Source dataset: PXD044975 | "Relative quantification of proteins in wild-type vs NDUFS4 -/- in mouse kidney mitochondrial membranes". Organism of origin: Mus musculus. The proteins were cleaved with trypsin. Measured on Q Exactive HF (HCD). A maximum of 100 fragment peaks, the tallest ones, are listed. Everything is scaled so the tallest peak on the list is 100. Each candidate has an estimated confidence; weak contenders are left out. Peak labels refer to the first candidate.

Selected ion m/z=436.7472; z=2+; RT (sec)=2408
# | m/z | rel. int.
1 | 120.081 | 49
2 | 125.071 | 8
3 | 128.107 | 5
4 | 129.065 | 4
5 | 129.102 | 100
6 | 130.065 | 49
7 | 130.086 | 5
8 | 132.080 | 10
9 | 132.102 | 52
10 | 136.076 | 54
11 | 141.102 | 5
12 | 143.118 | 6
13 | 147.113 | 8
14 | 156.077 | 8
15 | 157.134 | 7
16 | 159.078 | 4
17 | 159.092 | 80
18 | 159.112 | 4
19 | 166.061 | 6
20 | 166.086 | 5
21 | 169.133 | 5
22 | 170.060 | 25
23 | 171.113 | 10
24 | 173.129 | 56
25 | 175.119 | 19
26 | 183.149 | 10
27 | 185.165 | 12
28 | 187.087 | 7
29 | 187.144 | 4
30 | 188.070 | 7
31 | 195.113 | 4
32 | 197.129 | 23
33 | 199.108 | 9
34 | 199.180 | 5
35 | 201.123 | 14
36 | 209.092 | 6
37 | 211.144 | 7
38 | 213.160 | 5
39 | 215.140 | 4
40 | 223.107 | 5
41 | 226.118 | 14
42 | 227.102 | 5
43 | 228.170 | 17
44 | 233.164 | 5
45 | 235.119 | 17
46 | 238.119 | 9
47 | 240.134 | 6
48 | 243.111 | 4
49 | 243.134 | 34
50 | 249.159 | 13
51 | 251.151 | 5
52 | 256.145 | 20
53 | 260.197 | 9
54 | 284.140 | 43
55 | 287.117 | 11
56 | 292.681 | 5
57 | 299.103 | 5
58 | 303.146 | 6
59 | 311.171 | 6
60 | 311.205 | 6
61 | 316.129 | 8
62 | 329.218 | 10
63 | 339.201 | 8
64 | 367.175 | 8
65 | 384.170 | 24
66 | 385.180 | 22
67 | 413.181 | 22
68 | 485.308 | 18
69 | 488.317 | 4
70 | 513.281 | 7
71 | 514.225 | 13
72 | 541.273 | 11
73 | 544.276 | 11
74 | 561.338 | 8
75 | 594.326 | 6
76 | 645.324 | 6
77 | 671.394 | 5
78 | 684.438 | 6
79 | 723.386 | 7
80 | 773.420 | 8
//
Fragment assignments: y1 at 132.102, y4 at 544.276, y5 at 645.324, y6 at 773.420, b2 at 228.170, b3 at 329.218, y2-H2O at 243.134, b2-NH3 at 211.144, b3-H2O at 311.205, b6-H2O at 723.386, int PWE at 413.181, int KTPW at 513.281, int TPWE at 514.225, immonium W at 159.092
Leading candidate: VKTPWEL
ID confidence: fairly confident, 90%
Precursor mass error: -0.6 ppm
Intensity explained: 24%
Order not fixed by the main ion series: P4-E6